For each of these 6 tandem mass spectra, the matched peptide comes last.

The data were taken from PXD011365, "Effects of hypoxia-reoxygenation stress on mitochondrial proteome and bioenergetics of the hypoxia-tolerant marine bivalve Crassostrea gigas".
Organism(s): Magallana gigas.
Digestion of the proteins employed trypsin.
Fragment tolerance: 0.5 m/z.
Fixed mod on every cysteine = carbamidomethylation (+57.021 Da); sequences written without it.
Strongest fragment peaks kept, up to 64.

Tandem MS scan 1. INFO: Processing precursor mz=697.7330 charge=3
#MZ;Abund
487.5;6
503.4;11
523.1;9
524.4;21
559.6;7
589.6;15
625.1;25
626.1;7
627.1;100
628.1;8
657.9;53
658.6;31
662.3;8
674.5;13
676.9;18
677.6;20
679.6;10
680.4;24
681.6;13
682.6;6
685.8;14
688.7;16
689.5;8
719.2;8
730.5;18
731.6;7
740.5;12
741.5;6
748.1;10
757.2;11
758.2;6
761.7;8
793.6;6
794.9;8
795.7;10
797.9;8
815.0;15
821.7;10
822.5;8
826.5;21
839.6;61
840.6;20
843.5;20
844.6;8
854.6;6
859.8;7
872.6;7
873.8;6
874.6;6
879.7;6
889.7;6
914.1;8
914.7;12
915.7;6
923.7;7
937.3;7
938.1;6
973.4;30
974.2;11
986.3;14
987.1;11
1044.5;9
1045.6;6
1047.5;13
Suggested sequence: LAQQADLVPQLAINIEQVK
ID confidence: fairly high
Runners-up: n/a
Cleavages seen: 9 of 18
Identified fragments:
503.4  y4
589.6  b11++
625.1  b12++
627.1  y11++
676.9  y12++
730.5  y6
731.6  y6 M+1
740.5  b7
741.5  b7 M+1
839.6  b8
840.6  b8 M+1
843.5  y7
844.6  y7 M+1
859.8  b16++
914.7  y8 or b17-H2O++
923.7  b17++
973.4  b18++

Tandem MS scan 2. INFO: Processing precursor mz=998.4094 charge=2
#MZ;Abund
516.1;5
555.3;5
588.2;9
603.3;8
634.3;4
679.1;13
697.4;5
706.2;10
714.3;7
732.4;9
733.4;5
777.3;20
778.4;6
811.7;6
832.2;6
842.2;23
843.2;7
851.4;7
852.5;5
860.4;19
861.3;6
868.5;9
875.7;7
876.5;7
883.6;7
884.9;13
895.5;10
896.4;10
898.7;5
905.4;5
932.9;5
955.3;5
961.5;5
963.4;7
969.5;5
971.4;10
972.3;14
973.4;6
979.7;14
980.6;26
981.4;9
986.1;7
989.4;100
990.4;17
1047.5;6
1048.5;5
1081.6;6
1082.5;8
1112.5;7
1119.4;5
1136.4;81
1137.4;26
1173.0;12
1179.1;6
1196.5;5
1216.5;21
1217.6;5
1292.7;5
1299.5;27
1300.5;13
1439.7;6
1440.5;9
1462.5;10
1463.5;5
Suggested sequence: EMLCYYFPDASNNDEK
ID confidence: high
Runners-up: n/a
Cleavages seen: 6 of 15
Identified fragments:
516.1  b4-H2O
679.1  b5-H2O
697.4  b5
706.2  y6
777.3  y7
778.4  y7 M+1
832.2  a6
842.2  b6-H2O
860.4  b6
861.3  b6 M+1
868.5  y14++
971.4  y9-H2O
972.3  y9-NH3
973.4  y9-NH3 M+1
1119.4  y10-NH3
1136.4  y10
1137.4  y10 M+1
1299.5  y11
1300.5  y11 M+1
1462.5  y12

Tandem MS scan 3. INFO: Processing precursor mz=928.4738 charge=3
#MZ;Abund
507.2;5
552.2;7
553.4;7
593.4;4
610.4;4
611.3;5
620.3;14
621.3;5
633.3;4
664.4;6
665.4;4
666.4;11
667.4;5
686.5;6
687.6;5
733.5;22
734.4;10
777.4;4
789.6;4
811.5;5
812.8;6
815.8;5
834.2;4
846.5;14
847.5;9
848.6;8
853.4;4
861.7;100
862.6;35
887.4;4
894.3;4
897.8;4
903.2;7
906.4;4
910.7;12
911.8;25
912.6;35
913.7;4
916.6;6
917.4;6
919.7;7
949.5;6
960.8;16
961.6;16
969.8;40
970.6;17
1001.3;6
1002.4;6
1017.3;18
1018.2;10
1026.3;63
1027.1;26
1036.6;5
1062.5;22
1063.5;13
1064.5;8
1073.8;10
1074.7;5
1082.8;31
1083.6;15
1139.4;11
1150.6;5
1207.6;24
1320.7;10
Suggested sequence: DLDYLIIDTPPGTTDEHISAIENLK
ID confidence: fairly high
Runners-up: n/a
Cleavages seen: 6 of 24
Identified fragments:
507.2  b4
620.3  b5
621.3  b5 M+1
733.5  b6
734.4  b6 M+1
846.5  b7
847.5  b7 M+1
861.7  y16++
961.6  b8
969.8  y18++
1026.3  y19++
1062.5  b9
1063.5  b9 M+1
1082.8  y20++
1139.4  y21++

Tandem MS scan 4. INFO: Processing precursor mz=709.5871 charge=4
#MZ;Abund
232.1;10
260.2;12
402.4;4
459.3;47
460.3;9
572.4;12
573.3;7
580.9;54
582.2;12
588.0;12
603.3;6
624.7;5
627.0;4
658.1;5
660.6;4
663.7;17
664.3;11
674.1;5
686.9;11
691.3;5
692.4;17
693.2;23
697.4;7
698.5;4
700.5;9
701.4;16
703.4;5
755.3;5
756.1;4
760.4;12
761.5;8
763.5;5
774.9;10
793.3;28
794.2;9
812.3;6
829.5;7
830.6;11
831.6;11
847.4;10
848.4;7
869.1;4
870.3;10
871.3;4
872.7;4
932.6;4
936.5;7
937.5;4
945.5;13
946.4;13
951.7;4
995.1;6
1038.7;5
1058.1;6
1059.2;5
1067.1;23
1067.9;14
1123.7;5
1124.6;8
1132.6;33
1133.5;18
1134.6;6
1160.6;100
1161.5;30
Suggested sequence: ITNDAREDEMEENLTQVSGMLGNLR
ID confidence: fairly high
Runners-up: n/a
Cleavages seen: 8 of 24
Identified fragments:
402.4  y3
459.3  y4
460.3  y4 M+1
572.4  y5
703.4  y6
760.4  y7
829.5  y8-H2O
847.4  y8
945.5  b16++
946.4  y9
995.1  b17++
1038.7  b18++
1067.1  b19++
1132.6  b20++
1160.6  y20++

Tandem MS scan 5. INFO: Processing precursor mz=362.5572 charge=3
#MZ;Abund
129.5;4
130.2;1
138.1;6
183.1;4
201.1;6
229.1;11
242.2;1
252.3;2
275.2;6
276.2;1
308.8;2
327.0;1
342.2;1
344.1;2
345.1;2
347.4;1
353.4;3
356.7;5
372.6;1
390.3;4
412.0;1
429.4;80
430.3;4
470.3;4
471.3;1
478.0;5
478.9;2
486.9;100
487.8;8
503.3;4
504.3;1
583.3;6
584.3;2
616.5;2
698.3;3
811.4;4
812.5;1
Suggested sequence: LDLQILDKK
ID confidence: high
Runners-up: n/a
Cleavages seen: 5 of 8
Identified fragments:
138.1  y2++
201.1  a2
229.1  b2
275.2  y2
356.7  precursor-H2O+++
390.3  y3
429.4  y7++
486.9  y8++
503.3  y4
504.3  y4 M+1
583.3  b5
584.3  b5 M+1
811.4  b7
812.5  b7 M+1

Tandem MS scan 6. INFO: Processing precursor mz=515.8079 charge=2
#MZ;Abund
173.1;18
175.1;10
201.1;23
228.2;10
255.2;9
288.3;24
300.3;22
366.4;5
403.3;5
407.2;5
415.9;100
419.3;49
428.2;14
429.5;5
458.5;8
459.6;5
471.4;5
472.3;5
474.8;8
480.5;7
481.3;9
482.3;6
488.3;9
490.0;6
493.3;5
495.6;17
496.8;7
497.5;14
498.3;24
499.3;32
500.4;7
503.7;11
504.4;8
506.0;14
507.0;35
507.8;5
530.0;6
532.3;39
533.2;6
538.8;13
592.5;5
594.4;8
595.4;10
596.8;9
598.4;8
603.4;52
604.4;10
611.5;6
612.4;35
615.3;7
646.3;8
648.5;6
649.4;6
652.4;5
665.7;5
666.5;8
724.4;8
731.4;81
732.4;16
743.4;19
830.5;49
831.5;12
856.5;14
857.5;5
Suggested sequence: SLVQALMIR
ID confidence: high
Runners-up: n/a
Cleavages seen: 7 of 8
Identified fragments:
173.1  a2
175.1  y1
201.1  b2
288.3  y2
300.3  b3
366.4  y6++
415.9  y7++
419.3  y3
428.2  b4
481.3  b5-H2O
499.3  b5
500.4  b5 M+1
507.0  precursor-H2O++
532.3  y4
533.2  y4 M+1
594.4  b6-H2O
595.4  b6-NH3
603.4  y5
604.4  y5 M+1
612.4  b6
731.4  y6
732.4  y6 M+1
743.4  b7
830.5  y7
831.5  y7 M+1
856.5  b8
857.5  b8 M+1